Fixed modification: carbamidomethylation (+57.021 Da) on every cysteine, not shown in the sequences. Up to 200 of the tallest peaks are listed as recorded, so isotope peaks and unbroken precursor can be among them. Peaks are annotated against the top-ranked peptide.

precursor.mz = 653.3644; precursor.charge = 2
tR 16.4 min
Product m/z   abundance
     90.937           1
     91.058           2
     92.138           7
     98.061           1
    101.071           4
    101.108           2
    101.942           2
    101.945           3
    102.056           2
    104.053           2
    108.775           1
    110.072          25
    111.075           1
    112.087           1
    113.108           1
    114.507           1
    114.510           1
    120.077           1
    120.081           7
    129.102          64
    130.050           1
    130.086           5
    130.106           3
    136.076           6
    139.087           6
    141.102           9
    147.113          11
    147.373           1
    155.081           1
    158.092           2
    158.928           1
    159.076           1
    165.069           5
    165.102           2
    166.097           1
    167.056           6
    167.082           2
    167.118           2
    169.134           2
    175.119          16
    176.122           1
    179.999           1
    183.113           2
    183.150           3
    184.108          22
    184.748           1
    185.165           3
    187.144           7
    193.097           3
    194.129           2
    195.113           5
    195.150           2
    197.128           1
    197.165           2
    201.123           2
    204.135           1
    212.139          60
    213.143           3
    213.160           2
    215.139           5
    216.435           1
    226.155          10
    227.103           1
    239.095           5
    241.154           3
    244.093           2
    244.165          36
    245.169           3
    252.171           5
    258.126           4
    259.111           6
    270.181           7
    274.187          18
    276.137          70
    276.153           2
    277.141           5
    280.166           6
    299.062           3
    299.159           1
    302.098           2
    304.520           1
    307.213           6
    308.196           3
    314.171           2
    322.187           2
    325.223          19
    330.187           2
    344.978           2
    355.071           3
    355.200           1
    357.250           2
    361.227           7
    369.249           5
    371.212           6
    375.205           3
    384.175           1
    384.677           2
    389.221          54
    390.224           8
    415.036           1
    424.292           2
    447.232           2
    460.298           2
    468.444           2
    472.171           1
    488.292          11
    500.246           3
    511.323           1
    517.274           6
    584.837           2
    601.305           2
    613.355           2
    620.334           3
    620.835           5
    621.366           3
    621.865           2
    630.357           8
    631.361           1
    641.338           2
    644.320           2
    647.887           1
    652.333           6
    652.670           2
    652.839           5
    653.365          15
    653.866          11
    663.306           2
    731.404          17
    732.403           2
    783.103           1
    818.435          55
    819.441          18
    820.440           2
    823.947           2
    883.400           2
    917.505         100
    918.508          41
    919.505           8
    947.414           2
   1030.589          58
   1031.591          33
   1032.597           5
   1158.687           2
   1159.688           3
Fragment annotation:
175.119: y1 +R
274.187: y2 +V
517.274: y4 +NE
630.357: y5 +I
731.404: y6 +T
818.435: y7 +S
917.505: y8 +V
1030.589: y9 +I
1158.687: y10 +K
276.137: b2 +M[Oxidation]K
389.221: b3 +I
488.292: b4 +V
158.092: y1-NH3
500.246: y4-NH3
212.139: b2-CH4SO
258.126: b2-H2O
259.111: b2-NH3
325.223: b3-CH4SO
371.212: b3-H2O
424.292: b4-CH4SO
511.323: b5-CH4SO
361.227: a3
460.298: a4
621.366: precursor-CH4SO++
653.365: precursor++
185.165: int IV-CO
187.144: int TI-CO
197.128: int TI-H2O
213.160: int IV
215.139: int TI
244.093: int NE
101.108: imm. K
102.056: imm. E
104.053: imm. M
112.087: imm. R-NH3
176.122: y1 13C
213.143: b2-CH4SO 13C
277.141: b2 13C
390.224: b3 13C
621.865: precursor-CH4SO++ 13C
631.361: y5 13C
653.866: precursor++ 13C
732.403: y6 13C
819.441: y7 13C
820.440: y7 13C2
918.508: y8 13C
919.505: y8 13C2
1031.591: y9 13C
1032.597: y9 13C2
1159.688: y10 13C
Top candidate: M[Oxidation]KIVSTINEVR, 0.99
Formula: C55H100N16O18S | Error: +1.5 ppm | Cleavages seen: 9 of 10 | Protein match: Pantothenate synthetase (panC, C7GCJ0) | Taxon: Roseburia intestinalis | Precursor neutral mass: 1304.714 Da | Stretches of unproven order: N8-E9

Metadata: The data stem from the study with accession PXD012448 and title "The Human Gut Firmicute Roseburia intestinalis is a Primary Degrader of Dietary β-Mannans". Organism: Roseburia intestinalis L1-82. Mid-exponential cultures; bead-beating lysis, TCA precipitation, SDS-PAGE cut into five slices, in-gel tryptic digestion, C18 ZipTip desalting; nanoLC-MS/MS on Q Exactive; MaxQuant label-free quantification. Sample details: strain: L1-82; genome: PRJNA30005; medium: YCFA with 0.5% acetylated galactoglucomannan; time: mid-exponential phase. Digestion was done with trypsin. Acquired on Q Exactive with HCD.